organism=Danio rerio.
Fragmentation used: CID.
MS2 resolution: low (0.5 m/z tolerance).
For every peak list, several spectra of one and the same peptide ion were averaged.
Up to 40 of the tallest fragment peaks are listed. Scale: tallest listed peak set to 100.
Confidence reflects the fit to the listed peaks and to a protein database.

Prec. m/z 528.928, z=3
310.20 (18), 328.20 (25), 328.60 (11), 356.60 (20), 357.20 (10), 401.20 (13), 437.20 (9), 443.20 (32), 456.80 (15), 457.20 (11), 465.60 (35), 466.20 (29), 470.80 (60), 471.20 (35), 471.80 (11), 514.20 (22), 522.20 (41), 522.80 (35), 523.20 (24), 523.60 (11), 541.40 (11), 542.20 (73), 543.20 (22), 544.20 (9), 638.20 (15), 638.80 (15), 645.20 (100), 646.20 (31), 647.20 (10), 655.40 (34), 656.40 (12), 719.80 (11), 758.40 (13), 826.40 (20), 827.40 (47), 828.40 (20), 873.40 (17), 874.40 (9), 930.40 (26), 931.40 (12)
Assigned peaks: 655.40 (y5), 328.20 (y5²⁺), 470.80 (y7²⁺), 522.20 (y8²⁺), 443.20 (b4), 542.20 (b5), 645.20 (b6), 401.20 (b7²⁺), 930.40 (b8), 465.60 (b8²⁺), 638.20 (y5-NH3), 456.80 (b8-H2O²⁺), 543.20 (b5 iso1), 646.20 (b6 iso1), 656.40 (y5 iso1), 931.40 (b8 iso1)
Best hit: VIVMVCREFEM(ox)GR
How sure: 75%
Alternative assignments: another sequence or form [25%]